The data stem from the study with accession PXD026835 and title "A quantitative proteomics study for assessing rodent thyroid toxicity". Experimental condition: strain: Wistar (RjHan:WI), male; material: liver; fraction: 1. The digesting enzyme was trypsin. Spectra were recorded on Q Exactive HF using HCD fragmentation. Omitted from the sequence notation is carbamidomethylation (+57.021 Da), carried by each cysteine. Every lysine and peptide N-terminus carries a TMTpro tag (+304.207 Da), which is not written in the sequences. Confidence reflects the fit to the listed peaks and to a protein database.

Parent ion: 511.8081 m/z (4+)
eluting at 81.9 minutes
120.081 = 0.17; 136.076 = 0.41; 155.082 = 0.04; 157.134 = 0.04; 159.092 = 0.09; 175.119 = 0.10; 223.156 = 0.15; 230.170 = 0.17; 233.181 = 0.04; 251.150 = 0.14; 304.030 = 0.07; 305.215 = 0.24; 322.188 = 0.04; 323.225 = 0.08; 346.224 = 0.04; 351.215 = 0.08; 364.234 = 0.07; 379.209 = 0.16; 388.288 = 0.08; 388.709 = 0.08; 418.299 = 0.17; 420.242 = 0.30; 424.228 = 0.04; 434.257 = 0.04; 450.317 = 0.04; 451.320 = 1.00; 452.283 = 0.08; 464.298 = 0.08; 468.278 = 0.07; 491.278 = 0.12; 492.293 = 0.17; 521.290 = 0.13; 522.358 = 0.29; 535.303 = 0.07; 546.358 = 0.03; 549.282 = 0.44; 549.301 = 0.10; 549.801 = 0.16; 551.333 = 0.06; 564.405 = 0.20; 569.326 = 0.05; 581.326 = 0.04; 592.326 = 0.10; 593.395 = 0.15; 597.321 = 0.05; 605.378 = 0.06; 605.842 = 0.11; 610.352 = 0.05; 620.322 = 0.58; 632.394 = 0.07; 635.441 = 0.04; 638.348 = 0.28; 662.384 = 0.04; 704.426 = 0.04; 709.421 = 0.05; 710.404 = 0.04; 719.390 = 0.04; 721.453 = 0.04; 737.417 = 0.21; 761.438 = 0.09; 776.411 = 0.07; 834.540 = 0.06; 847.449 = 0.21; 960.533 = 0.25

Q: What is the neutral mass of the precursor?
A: Using (m/z − 1.00728) × 4, the mass is 2043.203 Da.

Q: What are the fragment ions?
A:
223.156 int. LH-28
251.150 int. LH
305.215 tag ion
322.188 int. ALH
364.234 int. LHL
379.209 int. GALH
420.242 b1
451.320 y1
492.293 int. HLIQ
521.290 a2
522.358 y2
549.282 b2
549.301 b8^2
592.326 a3
593.395 y3
605.842 b9^2
620.322 b3
662.384 b10^2
704.426 y4-17
719.390 b4
721.453 y4
776.411 b5
834.540 y5
847.449 b6
960.533 b7

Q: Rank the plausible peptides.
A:
  DEAVGALHLIQAAK	0.99